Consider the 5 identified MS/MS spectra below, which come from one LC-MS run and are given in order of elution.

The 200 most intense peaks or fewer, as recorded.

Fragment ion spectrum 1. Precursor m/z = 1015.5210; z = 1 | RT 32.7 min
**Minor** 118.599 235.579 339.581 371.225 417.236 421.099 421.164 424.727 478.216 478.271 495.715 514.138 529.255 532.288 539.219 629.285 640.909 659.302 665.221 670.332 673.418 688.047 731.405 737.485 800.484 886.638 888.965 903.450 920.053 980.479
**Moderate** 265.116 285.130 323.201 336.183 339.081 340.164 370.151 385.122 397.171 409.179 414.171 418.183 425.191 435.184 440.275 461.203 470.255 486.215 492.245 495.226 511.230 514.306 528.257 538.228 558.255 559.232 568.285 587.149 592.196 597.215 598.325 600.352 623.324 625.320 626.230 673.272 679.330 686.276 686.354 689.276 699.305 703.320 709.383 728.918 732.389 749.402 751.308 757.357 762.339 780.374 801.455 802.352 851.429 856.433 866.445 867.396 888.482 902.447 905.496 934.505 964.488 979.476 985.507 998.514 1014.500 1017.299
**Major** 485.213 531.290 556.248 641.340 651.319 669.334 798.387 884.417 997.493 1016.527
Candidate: EHFAALQSL
Match probability: 0.90
Could also be: TM[Oxidation]VHALNTI (0.05)
Mods: none
Chemical formula: C46H70N12O14
Calculated mass: 1014.5134 Da
Protein match: COMM domain-containing protein 9 (COMMD9, Q9P000)
Organism: Homo sapiens
Order taken from the database: E1-H2, Q7-S8
Labelled peaks under the best match: 531.290 y5 | 749.402 y7 | 414.171 b3 | 485.213 b4 | 556.248 b5 | 669.334 b6 | 884.417 b8 | 731.405 y7-18 | 732.389 y7-17 | 538.228 b5-18 | 651.319 b6-18 | 780.374 b7-17 | 867.396 b8-17 | 528.257 a5 | 641.340 a6 | 856.433 a8 | 997.493 prec-18 | 998.514 prec-17 | 285.130 int(HF) | 486.215 b4 13C | 529.255 a5 13C | 532.288 y5 13C | 670.332 b6 13C

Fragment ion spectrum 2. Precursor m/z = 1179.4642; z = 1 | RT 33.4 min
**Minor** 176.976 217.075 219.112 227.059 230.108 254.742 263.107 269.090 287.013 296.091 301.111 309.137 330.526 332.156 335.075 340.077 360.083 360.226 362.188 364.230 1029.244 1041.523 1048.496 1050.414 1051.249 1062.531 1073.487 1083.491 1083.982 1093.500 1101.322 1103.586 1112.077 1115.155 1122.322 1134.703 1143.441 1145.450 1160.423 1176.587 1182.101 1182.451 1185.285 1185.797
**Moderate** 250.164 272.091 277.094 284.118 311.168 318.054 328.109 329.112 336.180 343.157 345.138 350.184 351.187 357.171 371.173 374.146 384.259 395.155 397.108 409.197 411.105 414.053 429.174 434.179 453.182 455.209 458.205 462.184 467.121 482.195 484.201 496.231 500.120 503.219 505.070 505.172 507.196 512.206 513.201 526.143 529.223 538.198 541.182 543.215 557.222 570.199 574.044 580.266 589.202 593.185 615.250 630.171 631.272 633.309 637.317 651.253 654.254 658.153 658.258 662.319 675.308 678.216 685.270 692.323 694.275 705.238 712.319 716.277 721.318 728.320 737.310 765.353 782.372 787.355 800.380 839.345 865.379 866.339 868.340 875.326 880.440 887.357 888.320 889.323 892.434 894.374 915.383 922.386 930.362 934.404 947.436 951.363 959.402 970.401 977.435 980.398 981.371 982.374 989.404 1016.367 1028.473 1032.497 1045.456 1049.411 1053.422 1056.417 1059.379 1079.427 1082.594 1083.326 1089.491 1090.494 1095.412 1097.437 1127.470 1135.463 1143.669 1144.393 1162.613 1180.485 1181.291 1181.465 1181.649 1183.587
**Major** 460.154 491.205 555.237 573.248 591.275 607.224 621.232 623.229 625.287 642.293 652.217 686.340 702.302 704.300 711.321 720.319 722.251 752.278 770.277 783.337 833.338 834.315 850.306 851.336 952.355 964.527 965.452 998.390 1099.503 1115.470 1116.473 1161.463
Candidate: EVTQDFMM[Oxidation]Y
Match probability: 0.98
Mods: oxidation on M8
Chemical formula: C51H74N10O18S2
Calculated mass: 1178.4624 Da
Protein match: Pro-cathepsin H (CTSH, P09668)
Organism: Homo sapiens
Order taken from the database: E1-V2, M7-M8
Labelled peaks: 460.154 y3 | 607.224 y4 | 722.251 y5 | 850.306 y6 | 951.363 y7 | 573.248 b5 | 720.319 b6 | 998.390 b8 | 658.258 y5-64 | 887.357 y7-64 | 555.237 b5-18 | 702.302 b6-18 | 833.338 b7-18 | 834.315 b7-17 | 934.404 b8-64 | 980.398 b8-18 | 981.371 b8-17 | 692.323 a6 | 970.401 a8 | 1115.470 prec-64 | 1161.463 prec-18 | 345.138 int(TQD) | 541.182 int(DFMM[Oxidation]) | 721.318 b6 13C | 982.374 b8-17 13C | 1116.473 prec-64 13C

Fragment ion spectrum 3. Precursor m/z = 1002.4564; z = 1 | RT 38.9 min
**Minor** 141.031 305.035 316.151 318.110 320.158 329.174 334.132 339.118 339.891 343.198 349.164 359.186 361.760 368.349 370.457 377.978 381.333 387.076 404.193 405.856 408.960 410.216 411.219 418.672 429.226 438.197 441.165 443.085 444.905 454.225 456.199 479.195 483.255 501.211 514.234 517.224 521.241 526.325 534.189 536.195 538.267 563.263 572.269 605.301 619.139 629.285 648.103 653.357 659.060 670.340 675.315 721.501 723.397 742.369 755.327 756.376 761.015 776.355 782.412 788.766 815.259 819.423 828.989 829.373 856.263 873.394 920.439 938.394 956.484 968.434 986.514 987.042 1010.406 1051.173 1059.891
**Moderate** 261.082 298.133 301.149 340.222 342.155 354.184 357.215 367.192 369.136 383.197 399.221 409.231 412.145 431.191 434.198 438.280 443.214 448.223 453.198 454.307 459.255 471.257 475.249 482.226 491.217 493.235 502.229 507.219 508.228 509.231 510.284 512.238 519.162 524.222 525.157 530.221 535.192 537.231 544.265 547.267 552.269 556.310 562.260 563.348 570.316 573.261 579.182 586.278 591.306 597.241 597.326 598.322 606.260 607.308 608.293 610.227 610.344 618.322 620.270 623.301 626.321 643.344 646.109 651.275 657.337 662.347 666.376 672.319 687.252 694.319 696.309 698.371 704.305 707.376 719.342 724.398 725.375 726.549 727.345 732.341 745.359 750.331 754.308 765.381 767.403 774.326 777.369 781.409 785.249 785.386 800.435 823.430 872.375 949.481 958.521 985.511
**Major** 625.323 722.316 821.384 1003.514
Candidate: MEGLAGYVY
Match probability: 0.90
Mods: none
Chemical formula: C46H67N9O14S
Calculated mass: 1001.4528 Da
Protein match: Protein fem-1 homolog B (FEM1B, Q9UK73)
Organism: Homo sapiens
Order taken from the database: M1-E2, G6-Y7
Labelled peaks: 572.269 y5 | 742.369 y7 | 261.082 b2 | 318.110 b3 | 431.191 b4 | 502.229 b5 | 722.316 b7 | 821.384 b8 | 704.305 b7-18 | 694.319 a7

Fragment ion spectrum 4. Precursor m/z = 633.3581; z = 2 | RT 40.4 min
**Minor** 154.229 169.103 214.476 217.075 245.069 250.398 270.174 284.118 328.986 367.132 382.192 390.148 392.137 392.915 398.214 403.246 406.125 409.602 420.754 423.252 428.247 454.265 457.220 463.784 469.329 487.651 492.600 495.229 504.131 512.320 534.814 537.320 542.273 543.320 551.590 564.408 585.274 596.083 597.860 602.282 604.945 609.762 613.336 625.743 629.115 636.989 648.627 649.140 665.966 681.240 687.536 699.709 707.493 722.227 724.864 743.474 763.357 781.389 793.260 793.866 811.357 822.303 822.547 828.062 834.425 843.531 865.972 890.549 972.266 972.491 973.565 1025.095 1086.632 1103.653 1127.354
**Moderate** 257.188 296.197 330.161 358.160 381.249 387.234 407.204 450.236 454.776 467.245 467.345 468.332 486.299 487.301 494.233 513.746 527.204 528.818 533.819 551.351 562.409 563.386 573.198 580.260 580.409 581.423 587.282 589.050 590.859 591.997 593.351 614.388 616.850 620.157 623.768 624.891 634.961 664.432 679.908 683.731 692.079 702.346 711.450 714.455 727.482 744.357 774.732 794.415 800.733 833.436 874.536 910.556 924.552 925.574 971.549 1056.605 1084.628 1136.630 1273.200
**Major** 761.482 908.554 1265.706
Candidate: DEIFPLKKLY
Match probability: 0.99
Mods: none
Chemical formula: C62H96N12O16
Calculated mass: 1264.7067 Da
Protein match: Pre-mRNA cleavage complex 2 protein Pcf11 (PCF11, O94913)
Organism: Homo sapiens
Order taken from the database: D1-E2
Labelled peaks: 423.252 y3 | 551.351 y4 | 664.432 y5 | 761.482 y6 | 381.249 y6^2 | 908.554 y7 | 454.776 y7^2 | 245.069 b2 | 358.160 b3 | 602.282 b5 | 971.549 b8 | 1084.628 b9 | 533.819 b9-18^2 | 217.075 a2 | 330.161 a3 | 1265.706 prec | 486.299 int(FPLK) | 580.409 int(PLKKL) | 487.301 int(FPLK) 13C

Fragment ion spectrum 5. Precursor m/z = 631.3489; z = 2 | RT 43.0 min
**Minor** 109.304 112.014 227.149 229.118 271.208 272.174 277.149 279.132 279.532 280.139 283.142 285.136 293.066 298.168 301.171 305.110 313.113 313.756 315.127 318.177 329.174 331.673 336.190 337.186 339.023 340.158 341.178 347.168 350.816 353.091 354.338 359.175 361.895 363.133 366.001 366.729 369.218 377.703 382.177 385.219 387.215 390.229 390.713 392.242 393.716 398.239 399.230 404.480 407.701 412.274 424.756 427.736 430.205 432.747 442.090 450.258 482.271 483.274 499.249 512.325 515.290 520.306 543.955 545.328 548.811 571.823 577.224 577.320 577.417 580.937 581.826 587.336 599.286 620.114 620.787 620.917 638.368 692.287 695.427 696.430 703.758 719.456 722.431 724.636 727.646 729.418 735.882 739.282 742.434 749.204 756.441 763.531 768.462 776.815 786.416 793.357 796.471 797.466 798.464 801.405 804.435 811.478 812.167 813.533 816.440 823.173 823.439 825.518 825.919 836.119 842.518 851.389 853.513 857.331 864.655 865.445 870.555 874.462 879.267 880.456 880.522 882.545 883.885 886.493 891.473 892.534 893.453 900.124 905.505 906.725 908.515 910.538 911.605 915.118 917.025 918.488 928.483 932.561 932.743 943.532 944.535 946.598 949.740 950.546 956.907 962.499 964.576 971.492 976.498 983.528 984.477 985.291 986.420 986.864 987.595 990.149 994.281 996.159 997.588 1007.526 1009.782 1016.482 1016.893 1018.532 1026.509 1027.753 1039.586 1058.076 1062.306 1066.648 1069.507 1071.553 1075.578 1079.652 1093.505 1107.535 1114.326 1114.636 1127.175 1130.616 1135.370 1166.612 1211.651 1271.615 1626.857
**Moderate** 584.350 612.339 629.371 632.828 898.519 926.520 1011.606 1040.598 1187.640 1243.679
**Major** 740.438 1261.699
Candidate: EVRNLKWLGF
Match probability: 0.99
Mods: none
Chemical formula: C60H92N16O14
Calculated mass: 1260.6979 Da
Protein match: Cytoplasmic dynein 1 heavy chain 1 (DYNC1H1, Q14204)
Organism: Homo sapiens
Order taken from the database: E1-V2
Labelled peaks: 336.190 y3 | 229.118 b2 | 385.219 b3 | 499.249 b4 | 612.339 b5 | 740.438 b6 | 926.520 b7 | 1039.586 b8 | 520.306 b8^2 | 548.811 b9^2 | 318.177 y3-18 | 298.168 b5-17^2 | 722.431 b6-18 | 908.515 b7-18 | 584.350 a5 | 898.519 a7 | 1011.606 a8 | 1261.699 prec | 512.325 int(RNLK)

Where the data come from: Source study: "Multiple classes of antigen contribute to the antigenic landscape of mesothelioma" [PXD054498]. Organism of origin: Homo sapiens. The study maps the HLA class I immunopeptidome of mesothelioma to find candidate vaccine antigens such as cancer-testis antigens, endogenous retrovirus peptides and modified peptides. This deposit holds four pleural effusion cell samples, one per patient with epithelioid mesothelioma, each analysed once; there is no control group. Pleural effusion cells lysed; HLA class I complexes immunoprecipitated with W6/32 on Protein A resin, eluted with 10% acetic acid, filtered through a 5 kDa cutoff; Evosep One Whisper 20 SPD, timsTOF Pro 2 DDA with iRT peptides. Conditions of this sample: material: pleural effusion cells; clinical group: epithelioid malignant pleural mesothelioma; extract: HLA class I peptides (W6/32 immunoprecipitation). Protease: none. MS/MS acquired on Bruker Daltonics timsTOF series.